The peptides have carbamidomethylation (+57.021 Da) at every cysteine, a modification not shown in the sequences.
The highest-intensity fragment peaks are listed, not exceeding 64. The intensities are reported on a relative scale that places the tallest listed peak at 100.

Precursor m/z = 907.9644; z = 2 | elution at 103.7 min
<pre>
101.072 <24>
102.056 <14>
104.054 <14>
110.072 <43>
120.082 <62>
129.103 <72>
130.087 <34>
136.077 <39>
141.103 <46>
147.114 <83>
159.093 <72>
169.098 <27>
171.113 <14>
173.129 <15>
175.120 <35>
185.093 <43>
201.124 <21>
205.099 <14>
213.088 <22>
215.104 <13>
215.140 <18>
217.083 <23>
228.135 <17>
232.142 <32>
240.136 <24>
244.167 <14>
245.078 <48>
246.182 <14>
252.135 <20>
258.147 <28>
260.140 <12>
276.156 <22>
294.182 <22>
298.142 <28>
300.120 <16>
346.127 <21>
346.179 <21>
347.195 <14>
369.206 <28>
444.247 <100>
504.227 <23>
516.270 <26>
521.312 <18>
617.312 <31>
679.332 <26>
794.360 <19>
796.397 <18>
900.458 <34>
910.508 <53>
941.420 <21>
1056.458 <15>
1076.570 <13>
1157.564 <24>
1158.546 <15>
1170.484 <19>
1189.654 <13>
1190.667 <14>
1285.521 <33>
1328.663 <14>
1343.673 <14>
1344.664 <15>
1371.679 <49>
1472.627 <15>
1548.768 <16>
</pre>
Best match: SRMELPWQELTPAEK
ID confidence: very likely, 90%
Competing matches: nothing close
Modifications: none | Bond coverage: 6 of 14 | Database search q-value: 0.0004
Marked peaks:
<pre>
101.072 <24> [Q immonium]
102.056 <14> [E immonium]
104.054 <14> [M immonium]
110.072 <43> [?]
120.082 <62> [?]
129.103 <72> [y_1-H2O]
130.087 <34> [y_1-NH3]
136.077 <39> [?]
141.103 <46> [?]
147.114 <83> [y_1]
159.093 <72> [W immonium]
169.098 <27> [?]
171.113 <14> [?]
173.129 <15> [?]
175.120 <35> [?]
185.093 <43> [?]
201.124 <21> [?]
205.099 <14> [?]
213.088 <22> [?]
215.104 <13> [?]
215.140 <18> [?]
217.083 <23> [?]
228.135 <17> [?]
232.142 <32> [?]
240.136 <24> [?]
244.167 <14> [?]
245.078 <48> [?]
246.182 <14> [?]
252.135 <20> [?]
258.147 <28> [y_2-H2O]
260.140 <12> [?]
276.156 <22> [y_2]
294.182 <22> [?]
298.142 <28> [internal PAE]
300.120 <16> [?]
346.127 <21> [?]
346.179 <21> [?]
347.195 <14> [y_3]
369.206 <28> [?]
444.247 <100> [y_4]
504.227 <23> [b_4]
516.270 <26> [?]
521.312 <18> [?]
617.312 <31> [b_5]
679.332 <26> [?]
794.360 <19> [?]
796.397 <18> [?]
900.458 <34> [?]
910.508 <53> [?]
941.420 <21> [?]
1056.458 <15> [?]
1076.570 <13> [?]
1157.564 <24> [?]
1158.546 <15> [?]
1170.484 <19> [?]
1189.654 <13> [?]
1190.667 <14> [?]
1285.521 <33> [?]
1328.663 <14> [?]
1343.673 <14> [?]
1344.664 <15> [?]
1371.679 <49> [b_11]
1472.627 <15> [?]
1548.768 <16> [?]
</pre>

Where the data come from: Species sampled: Candida albicans. Conditions of this sample: material: isolated mitochondria; extract: FASP trypsin digest. The digestion used trypsin. Data were collected with HCD fragmentation on LTQ Orbitrap Elite.